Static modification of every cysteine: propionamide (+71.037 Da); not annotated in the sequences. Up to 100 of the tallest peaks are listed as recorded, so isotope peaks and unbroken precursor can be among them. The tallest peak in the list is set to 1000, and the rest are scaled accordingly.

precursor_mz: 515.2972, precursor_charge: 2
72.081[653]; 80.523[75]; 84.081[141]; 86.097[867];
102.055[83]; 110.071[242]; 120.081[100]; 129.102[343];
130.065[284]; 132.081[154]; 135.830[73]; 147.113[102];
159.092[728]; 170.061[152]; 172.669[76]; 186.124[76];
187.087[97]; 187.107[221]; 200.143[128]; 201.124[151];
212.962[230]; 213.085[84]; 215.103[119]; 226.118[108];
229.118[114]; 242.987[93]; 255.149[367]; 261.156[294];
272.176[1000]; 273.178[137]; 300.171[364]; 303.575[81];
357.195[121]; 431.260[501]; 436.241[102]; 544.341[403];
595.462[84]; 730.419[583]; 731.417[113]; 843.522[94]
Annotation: Imm-K-NH3 = 84.081 | Imm-L/I = 86.097 | y_1-H2O = 129.102 | y_1 = 147.113 | Imm-W = 159.092 | y_2 = 261.156 | a_2 = 272.176 | a_2 isotope = 273.178 | b_2 = 300.171 | internal-WIG = 357.195 | y_4 = 431.260 | y_5 = 544.341 | y_6 = 730.419 | y_6 isotope = 731.417
First choice: WLWIGLNK - 0.99
PTMs: none | Calculated mass: 1028.5807 Da | Cleavages seen: 5 of 7 | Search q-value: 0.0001 | Neutral mass: 1028.580 Da | Residues whose order the peaks leave open: W1-L2, G5-L6

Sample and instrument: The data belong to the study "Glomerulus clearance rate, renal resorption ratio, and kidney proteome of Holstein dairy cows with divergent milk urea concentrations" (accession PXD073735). This one is from Bos taurus. Sample details: strain: German Holstein; material: kidney cortex and medulla; medium: total mixed ration, 15% crude protein. The sample was digested using trypsin. Measurements were performed with Q Exactive HF as the instrument.